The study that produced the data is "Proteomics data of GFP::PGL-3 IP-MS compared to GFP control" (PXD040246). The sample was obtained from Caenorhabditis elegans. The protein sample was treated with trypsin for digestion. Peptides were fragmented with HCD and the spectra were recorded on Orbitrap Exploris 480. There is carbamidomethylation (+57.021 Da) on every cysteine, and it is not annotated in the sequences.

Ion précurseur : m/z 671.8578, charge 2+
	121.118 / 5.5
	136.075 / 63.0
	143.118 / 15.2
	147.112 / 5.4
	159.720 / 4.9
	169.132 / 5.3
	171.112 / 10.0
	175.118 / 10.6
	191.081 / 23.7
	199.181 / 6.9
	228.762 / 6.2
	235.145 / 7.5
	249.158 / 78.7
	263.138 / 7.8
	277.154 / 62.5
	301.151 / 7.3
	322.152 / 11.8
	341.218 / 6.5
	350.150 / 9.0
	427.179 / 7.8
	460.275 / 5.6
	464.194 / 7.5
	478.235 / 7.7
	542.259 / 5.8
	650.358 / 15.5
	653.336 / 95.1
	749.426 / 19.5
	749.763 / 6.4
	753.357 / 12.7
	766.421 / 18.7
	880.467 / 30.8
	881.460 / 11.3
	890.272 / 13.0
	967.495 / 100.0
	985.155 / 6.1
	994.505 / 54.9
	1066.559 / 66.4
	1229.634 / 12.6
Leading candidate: IYVSNIPFSFR - 90%
Molecular formula: C65H95N15O16
Cleavages seen: 7 of 10
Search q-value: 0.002
Protein's organism: Caenorhabditis elegans
Measured neutral mass: 1341.701 Da
Peaks accounted for: 136.075 [immonium Y]; 175.118 [y1]; 235.145 [YV-CO internal]; 249.158 [a2]; 263.138 [YV internal]; 277.154 [b2]; 301.151 [VSN internal]; 653.336 [y5]; 766.421 [y6]; 880.467 [y7]; 967.495 [y8]; 1066.559 [y9]; 1229.634 [y10]